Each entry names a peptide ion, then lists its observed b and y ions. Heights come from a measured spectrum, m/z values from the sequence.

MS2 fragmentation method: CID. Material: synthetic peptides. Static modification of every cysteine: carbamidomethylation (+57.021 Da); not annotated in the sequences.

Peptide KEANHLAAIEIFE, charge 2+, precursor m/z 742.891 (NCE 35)
258.145;0.01 b2
295.129;0.23 y2
329.182;0.01 b3
347.188;0.01 b6^2
382.706;0.01 b7^2
408.213;0.04 y3
418.225;0.03 b8^2
443.225;0.01 b4
474.767;0.08 b9^2
521.782;0.01 y9^2
537.255;0.10 y4
539.288;0.50 b10^2
578.803;0.02 y10^2
580.284;0.05 b5
595.830;0.90 b11^2
614.322;0.01 y11^2
650.340;0.05 y5
669.364;1.00 b12^2
678.843;0.01 y12^2
693.368;0.13 b6
721.377;0.06 y6
764.405;0.16 b7
792.414;0.04 y7
835.442;0.13 b8
905.498;0.02 y8
948.526;0.45 b9
1042.557;0.02 y9
1077.569;0.21 b10
1156.600;0.01 y10
1190.653;0.33 b11
1227.637;0.02 y11
1337.721;0.01 b12
1356.679;0.02 y12

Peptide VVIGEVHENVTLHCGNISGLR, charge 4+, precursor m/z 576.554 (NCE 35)
173.116;0.02 y3^2
175.119;0.02 y1
199.144;1.00 b2
216.632;0.01 y4^2
273.174;0.01 y5^2
288.203;0.01 y2
312.228;0.17 b3
330.195;0.01 y6^2
338.503;0.02 y9^3
345.224;0.03 y3
369.250;0.03 b4
376.198;0.01 y10^3
432.235;0.10 b8^2
432.257;0.10 y4
438.721;0.04 y8^2
476.593;0.02 b13^3
489.256;0.02 b9^2
498.292;0.08 b5
507.251;0.07 y9^2
523.932;0.04 y14^3
529.936;0.02 b14^3
538.790;0.04 b10^2
545.341;0.04 y5
548.944;0.02 b15^3
563.793;0.04 y10^2
569.618;0.05 y15^3
586.958;0.01 b16^3
597.361;0.02 b6
602.641;0.70 y16^3
614.317;0.17 y11^2
624.653;0.02 b17^3
645.655;0.21 y17^3
645.856;0.21 b12^2
659.383;0.07 y6
663.851;0.04 y12^2
672.670;0.01 b19^3
702.357;0.35 y19^3
710.365;0.02 b20^3
716.405;0.04 y7
720.872;0.06 y13^2
734.420;0.01 b7
785.394;0.09 y14^2
794.401;0.01 b14^2
822.912;0.02 b15^2
853.923;0.13 y15^2
863.462;0.01 b8
876.436;0.07 y8
879.933;0.08 b16^2
903.457;0.04 y16^2
936.475;0.03 b17^2
967.979;0.02 y17^2
977.505;0.01 b9
996.489;0.01 y18^2
1008.502;0.01 b19^2
1013.495;0.01 y9
1076.573;0.01 b10
1177.621;0.01 b11
1290.705;0.01 b12

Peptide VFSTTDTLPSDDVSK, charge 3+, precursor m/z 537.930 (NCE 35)
167.110;0.01 y3^2
234.145;0.01 y2
247.144;0.10 b2
282.137;0.01 y5^2
333.213;0.02 y3
334.176;0.03 b3
374.180;0.33 y7^2
430.722;0.12 y8^2
435.224;0.04 b4
448.240;0.04 y4
481.245;0.11 y9^2
563.267;0.02 y5
589.283;0.04 y11^2
639.807;0.04 y12^2
651.298;0.05 b6
683.323;0.61 y13^2
747.352;1.00 y7
752.346;0.26 b7
756.857;0.05 y14^2
860.436;0.09 y8
865.430;0.27 b8
961.484;0.01 y9
962.483;0.01 b9
1177.558;0.01 y11
1279.569;0.01 b12

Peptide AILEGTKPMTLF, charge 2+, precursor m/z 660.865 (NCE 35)
279.170;0.23 y2
298.213;0.17 b3
357.213;0.02 b7^2
368.707;0.01 y6^2
380.218;0.07 y3
419.231;0.01 y7^2
427.255;0.28 b4
471.260;0.01 b9^2
484.277;0.09 b5
511.258;0.10 y4
521.784;0.30 b10^2
578.326;0.61 b11^2
585.324;0.58 b6
608.311;1.00 y5
625.347;0.03 y11^2
713.419;0.65 b7
736.406;0.31 y6
810.472;0.01 b8
837.454;0.22 y7
894.475;0.74 y8
941.512;0.16 b9
1023.518;0.42 y9
1042.560;0.63 b10
1136.602;0.20 y10
1155.644;0.30 b11

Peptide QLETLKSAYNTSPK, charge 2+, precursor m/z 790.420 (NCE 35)
242.150;0.03 b2
244.166;0.13 y2
331.198;0.07 y3
371.193;0.08 b3
432.245;0.06 y4
434.214;0.01 y8^2
436.248;0.03 b8^2
472.240;0.05 b4
498.261;0.05 y9^2
546.288;0.12 y5
554.803;0.07 y10^2
585.324;0.11 b5
605.327;0.10 y11^2
625.325;0.05 b11^2
669.849;0.20 y12^2
709.352;0.22 y6
713.419;0.10 b6
717.367;0.11 b13^2
726.391;1.00 y13^2
780.389;0.53 y7
800.451;0.02 b7
867.421;0.93 y8
871.488;0.07 b8
995.516;0.57 y9
1034.552;0.06 b9
1108.600;0.13 y10
1148.595;0.03 b10
1209.647;0.19 y11
1249.642;0.03 b11
1336.674;0.10 b12
1338.690;0.14 y12
1433.727;0.02 b13
1451.774;0.01 y13